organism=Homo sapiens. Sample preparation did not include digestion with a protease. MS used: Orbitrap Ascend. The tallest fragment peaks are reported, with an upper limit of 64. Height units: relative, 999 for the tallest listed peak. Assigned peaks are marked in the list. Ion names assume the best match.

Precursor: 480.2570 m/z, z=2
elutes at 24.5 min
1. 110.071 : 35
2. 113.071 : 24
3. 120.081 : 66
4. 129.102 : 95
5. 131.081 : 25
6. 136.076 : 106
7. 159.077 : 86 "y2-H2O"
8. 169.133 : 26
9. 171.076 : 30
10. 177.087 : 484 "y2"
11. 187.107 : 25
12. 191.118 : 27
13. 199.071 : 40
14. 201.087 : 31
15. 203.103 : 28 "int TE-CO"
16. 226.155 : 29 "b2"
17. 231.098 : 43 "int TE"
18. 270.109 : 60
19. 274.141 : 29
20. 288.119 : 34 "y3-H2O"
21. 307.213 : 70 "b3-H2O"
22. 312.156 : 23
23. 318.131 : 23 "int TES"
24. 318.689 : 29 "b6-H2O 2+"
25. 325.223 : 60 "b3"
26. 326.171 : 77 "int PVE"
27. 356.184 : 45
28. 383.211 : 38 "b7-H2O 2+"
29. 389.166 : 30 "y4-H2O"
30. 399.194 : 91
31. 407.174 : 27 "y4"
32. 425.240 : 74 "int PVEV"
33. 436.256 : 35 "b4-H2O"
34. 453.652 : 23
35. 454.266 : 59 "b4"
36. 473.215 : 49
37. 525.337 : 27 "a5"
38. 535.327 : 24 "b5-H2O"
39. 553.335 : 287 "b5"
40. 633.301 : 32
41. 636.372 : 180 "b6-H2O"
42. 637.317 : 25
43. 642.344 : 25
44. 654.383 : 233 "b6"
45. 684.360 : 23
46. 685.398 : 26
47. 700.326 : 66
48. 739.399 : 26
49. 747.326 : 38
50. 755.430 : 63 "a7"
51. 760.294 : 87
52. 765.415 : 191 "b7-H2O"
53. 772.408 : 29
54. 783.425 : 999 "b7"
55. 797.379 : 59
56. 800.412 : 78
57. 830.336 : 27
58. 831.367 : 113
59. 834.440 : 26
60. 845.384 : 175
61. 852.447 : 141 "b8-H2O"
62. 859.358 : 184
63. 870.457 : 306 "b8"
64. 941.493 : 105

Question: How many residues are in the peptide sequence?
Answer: It contains 9 residues.

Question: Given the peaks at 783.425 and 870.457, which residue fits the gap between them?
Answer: Subtraction gives 87.032, which matches the residue mass of serine (S) (87.032).

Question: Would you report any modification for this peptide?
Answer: Nope.

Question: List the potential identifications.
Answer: KPVEVTESA - 99%

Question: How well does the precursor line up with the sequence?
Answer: A theoretical m/z of 480.2558 puts the error at +2.4 ppm.

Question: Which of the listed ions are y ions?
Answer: y2 and y4.